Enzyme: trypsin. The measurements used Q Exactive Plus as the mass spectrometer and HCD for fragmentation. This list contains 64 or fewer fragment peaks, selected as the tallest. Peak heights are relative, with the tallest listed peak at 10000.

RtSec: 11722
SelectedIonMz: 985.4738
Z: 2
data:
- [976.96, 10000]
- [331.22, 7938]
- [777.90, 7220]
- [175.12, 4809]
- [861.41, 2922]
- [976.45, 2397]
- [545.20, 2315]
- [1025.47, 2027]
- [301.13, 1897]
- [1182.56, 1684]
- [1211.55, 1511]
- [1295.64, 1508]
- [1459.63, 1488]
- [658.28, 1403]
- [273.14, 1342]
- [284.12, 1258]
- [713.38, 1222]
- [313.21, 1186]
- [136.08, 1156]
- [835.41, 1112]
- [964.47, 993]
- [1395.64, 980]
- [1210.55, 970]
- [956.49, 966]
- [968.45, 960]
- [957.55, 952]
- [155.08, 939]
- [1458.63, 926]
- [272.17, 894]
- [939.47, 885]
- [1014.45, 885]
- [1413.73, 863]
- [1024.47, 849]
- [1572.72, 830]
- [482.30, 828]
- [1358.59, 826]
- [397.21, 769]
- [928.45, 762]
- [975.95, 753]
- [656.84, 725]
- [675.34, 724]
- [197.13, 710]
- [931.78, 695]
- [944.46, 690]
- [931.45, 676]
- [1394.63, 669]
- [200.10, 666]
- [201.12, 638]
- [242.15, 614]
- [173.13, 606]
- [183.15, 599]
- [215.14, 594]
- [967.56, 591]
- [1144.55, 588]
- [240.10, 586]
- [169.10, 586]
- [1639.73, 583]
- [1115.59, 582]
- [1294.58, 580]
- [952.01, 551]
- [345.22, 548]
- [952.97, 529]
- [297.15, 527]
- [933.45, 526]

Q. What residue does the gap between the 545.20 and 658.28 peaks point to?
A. A gap of 113.08 fits leucine or isoleucine (L/I), residue mass 113.08.

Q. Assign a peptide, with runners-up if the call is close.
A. NWDEIINESYLFDRR, probability 99%

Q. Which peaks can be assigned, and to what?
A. 976.96 = parent-NH3++, 331.22 = y2, 777.90 = y12++, 175.12 = y1, 545.20 = b4, 301.13 = b2, 1182.56 = y9-NH3, 1295.64 = y10-NH3, 658.28 = b5, 273.14 = a2, 713.38 = y11++, 313.21 = y2-H2O, 136.08 = imm(Y), 835.41 = y13++, 956.49 = y7, 939.47 = y7-NH3, 1014.45 = b8, 928.45 = y14++, 656.84 = y10++, 1639.73 = b13

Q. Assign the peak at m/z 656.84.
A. It is y10++ at m/z 656.84: the last 10 residues (INESYLFDRR), charge 2+.

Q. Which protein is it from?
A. RE02581p (Nrd1, Q5U158), residues 971 to 985.

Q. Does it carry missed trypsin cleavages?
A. The count is 1, after R14.

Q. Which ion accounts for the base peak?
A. m/z 976.96: parent-NH3++, the whole peptide after loss of ammonia.